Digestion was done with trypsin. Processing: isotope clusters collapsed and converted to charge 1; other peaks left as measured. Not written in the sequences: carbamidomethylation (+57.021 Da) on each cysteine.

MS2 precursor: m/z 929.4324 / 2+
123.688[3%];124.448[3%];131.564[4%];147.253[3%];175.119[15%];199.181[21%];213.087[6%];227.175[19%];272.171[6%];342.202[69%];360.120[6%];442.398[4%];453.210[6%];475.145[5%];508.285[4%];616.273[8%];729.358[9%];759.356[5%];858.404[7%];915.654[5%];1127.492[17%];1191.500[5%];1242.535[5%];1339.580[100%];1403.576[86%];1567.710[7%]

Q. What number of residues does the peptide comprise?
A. Peptide length = 15 residues.

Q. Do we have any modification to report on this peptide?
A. Yes, it carries oxidation on M7.

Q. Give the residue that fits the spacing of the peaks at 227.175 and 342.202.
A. The gap comes to 115.027. The residue that fits is aspartate (D), residue mass 115.027.

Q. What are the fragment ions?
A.
175.119 y1 +R
453.210 y3 +YD
616.273 y4 +Y
729.358 y5 +L
858.404 y6 +E
1191.500 y9 +M(ox)DA
1403.576 y11 +PD
227.175 b2 +LL
342.202 b3 +D
1242.535 y10-CH4SO
1339.580 y11-CH4SO
199.181 a2
213.087 internal-PD
360.120 internal-PDM(ox)

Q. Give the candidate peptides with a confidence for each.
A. LLDLPDM(ox)DAELYYDR (confidence 99%)

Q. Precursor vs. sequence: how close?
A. From the calculated m/z, 929.4324, an error of 0.0 ppm follows.

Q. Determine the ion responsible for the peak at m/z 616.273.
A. The peak at m/z 616.273 is assigned to y4, which represents the last 4 residues (YYDR), charge 1+.

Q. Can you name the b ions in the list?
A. b2 and b3.

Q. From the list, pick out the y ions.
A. y1, y3, y4, y5, y6, y9 and y11.